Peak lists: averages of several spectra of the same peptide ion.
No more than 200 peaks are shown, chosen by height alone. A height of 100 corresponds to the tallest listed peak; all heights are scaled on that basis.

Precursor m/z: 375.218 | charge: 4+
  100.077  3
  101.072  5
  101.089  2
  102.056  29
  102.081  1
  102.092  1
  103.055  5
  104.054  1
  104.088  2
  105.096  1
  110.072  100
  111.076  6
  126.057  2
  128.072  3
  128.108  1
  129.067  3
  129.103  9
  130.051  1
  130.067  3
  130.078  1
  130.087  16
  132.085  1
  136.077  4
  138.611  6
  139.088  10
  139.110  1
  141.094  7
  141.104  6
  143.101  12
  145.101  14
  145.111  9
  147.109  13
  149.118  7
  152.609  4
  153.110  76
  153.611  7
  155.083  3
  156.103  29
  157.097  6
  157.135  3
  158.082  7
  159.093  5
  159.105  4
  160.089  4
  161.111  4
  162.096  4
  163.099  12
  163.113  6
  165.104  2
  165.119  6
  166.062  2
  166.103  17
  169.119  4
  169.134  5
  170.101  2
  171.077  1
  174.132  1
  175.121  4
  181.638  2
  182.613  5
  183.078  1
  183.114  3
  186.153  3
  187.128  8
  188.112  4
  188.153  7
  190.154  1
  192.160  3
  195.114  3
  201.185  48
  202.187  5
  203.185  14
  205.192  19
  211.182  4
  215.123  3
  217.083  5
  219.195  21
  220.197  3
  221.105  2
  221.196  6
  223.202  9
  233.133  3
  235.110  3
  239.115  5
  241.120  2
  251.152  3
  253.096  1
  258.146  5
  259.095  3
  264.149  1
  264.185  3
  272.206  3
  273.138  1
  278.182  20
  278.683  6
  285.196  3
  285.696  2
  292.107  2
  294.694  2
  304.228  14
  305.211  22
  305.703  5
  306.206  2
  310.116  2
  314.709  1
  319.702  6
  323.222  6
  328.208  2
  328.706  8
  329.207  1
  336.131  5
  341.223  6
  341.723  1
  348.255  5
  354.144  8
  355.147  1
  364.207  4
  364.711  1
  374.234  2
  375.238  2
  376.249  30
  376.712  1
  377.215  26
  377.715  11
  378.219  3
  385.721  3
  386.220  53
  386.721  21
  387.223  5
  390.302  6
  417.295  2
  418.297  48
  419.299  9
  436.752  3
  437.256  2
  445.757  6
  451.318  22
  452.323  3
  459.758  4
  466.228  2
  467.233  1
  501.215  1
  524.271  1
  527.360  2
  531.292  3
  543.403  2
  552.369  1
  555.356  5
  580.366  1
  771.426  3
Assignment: (+304.21)-IHTDFEK(+304.21)
How sure: almost certain, 99%
Modified residues: an iTRAQ 8-plex tag on the N-terminus and an iTRAQ 8-plex tag on K7; Elemental formula: C54[13C]14H108N16[15N]2O19; Calculated mass: 1496.8449 Da; Bonds covered: 6 of 6; Order not shown by the fragments: none
What each peak is: 451.318 -> y1; 580.366 -> y2; 418.297 -> b1; 555.356 -> b2; 278.182 -> b2²⁺; 328.706 -> b3²⁺; 771.426 -> b4; 386.220 -> b4²⁺; 459.758 -> b5²⁺; 524.271 -> b6²⁺; 319.702 -> b3-H2O²⁺; 377.215 -> b4-H2O²⁺; 390.302 -> a1; 527.360 -> a2; 336.131 -> int HTD-H2O; 354.144 -> int HTD; 501.215 -> int HTDF; 102.056 -> imm(E); 110.072 -> imm(H); 305.211 -> whole tag; 111.076 -> imm(H) iso1; 278.683 -> b2²⁺ iso1; 329.207 -> b3²⁺ iso1; 355.147 -> int HTD iso1; 377.715 -> b4-H2O²⁺ iso1; 378.219 -> b4-H2O²⁺ iso2; 386.721 -> b4²⁺ iso1; 387.223 -> b4²⁺ iso2; 419.299 -> b1 iso1; 452.323 -> y1 iso1

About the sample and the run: The biological source of the sample is Escherichia coli. Fragmentation mode: HCD.